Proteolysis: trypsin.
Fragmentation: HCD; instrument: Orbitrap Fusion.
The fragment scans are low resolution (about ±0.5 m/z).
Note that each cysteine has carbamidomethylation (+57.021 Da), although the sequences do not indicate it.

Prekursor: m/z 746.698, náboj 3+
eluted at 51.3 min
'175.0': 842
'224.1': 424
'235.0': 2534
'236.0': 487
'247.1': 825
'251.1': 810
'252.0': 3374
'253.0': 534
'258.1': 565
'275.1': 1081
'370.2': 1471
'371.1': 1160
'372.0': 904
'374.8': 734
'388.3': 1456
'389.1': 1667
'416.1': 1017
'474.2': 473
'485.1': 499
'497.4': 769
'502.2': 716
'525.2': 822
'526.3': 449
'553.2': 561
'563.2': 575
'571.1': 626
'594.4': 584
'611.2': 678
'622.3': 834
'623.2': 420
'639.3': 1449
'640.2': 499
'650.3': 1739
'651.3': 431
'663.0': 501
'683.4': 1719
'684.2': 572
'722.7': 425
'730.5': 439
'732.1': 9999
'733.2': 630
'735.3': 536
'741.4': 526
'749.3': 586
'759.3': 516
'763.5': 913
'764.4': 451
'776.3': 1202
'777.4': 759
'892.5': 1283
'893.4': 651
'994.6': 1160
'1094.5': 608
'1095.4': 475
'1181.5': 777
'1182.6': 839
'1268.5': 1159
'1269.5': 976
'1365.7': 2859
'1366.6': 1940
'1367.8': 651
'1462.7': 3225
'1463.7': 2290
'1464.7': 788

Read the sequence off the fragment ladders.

The 3+ precursor at m/z 746.698 corresponds to a neutral mass of 2237.072 Da.

y ions: C-terminus first, starting mass water plus a proton (19.018):
y1 175.0: +156.0 = R
y(n) 563.2: +388.2 = residues not identified by this step
y(n) 650.3: +87.1 = S
y(n) 763.5: +113.2 = L/I
y(n) 892.5: +129.0 = E
y(n) 1094.5: +202.0 = a gap that may be A + M, or D + S, or T + T (this step gives no order)
y(n) 1181.5: +87.0 = S
y(n) 1268.5: +87.0 = S
y(n) 1365.7: +97.2 = P
y(n) 1462.7: +97.0 = P
What remains between the final y ion and the whole peptide (MH+)? 775.4 = residues not identified by this step

b ions: N-terminus first, starting mass one proton (1.007):
b2 252.0: +251.0 = a gap that may be H + N (this step gives no order)
b3 389.1: +137.1 = H
b4 502.2: +113.1 = L/I
b5 639.3: +137.1 = H
b6 776.3: +137.0 = H

That gives <gap 251.0>HLHHPPSS<gap 202.0>ELS<gap 388.2>R; these steps do not settle the rest. Leu and Ile weigh the same, so both are written L.

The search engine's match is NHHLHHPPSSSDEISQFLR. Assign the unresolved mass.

The gap of 251.0 is NH, calculated 251.102.
The gap of 202.0 is SD, calculated 202.059.
The gap of 388.2 is QFL, calculated 388.211.
Peptide mass: 2237.073 Da (calculated).

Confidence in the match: high, 99%
Identified fragments:
- y13(2+), 732.1
- b2, 252.0
- y13, 1462.7
- y12, 1365.7
- b2-NH3, 235.0
- y13+i, 1463.7
- y12+i, 1366.6
- y5, 650.3
- y12(2+), 683.4
- b3, 389.1
- b5, 639.3
- y7, 892.5
- b6, 776.3
- y11, 1268.5
- y11+i, 1269.5
- y6, 763.5
- y1, 175.0
- b5-NH3, 622.3
- y10, 1181.5
- b6+i, 777.4
- b4, 502.2
- y9, 1094.5
- y4, 563.2
- b6-NH3, 759.3
- b4-NH3, 485.1
- b5+i, 640.2
- y9+i, 1095.4
- a4, 474.2
- y6+i, 764.4
- y5+i, 651.3
- a2, 224.1
- b5-NH3+i, 623.2